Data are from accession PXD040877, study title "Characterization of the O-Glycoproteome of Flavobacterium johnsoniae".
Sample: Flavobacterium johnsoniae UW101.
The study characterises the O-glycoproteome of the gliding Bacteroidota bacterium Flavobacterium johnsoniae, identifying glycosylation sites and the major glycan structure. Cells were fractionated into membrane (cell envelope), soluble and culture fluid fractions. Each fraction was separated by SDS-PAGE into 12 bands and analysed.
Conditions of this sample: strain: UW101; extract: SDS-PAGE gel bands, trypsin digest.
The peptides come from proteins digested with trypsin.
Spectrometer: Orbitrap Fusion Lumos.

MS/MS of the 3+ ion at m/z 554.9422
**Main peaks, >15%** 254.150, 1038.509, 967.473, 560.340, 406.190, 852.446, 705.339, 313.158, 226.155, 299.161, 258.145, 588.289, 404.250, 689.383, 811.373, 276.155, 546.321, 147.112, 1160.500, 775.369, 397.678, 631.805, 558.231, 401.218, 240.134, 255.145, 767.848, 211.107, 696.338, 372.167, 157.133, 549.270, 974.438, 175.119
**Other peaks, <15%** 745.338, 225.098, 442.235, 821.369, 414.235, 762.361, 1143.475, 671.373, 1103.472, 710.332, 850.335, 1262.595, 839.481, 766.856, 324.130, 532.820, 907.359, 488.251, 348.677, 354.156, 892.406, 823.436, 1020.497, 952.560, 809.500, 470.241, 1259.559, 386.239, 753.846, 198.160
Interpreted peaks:
147.112 y1
276.155 y2
404.250 y3
560.340 y5
689.383 y6
852.446 y7
967.473 y8
1038.509 y9
588.289 y10^2
1262.595 y11
631.805 y11^2
705.339 y12^2
762.361 y13^2
254.150 b2
401.218 b3
488.251 b4
313.158 b5^2
348.677 b6^2
811.373 b7
406.190 b7^2
974.438 b8
1103.472 b9
1160.500 b10
1259.559 b11
258.145 y2-H2O
386.239 y3-H2O
671.373 y6-H2O
1020.497 y9-H2O
753.846 y13-NH3^2
470.241 b4-H2O
397.678 b7-NH3^2
1143.475 b10-NH3
226.155 a2
549.270 p-NH3^3
225.098 internal-SH
324.130 internal-HAD
354.156 internal-FSH-H2O
372.167 internal-FSH
414.235 internal-EGVK
Leading candidate: (+26.02)-INFSHADYEGVKEK
Certainty: 75%
Lower-ranked matches: other (25%)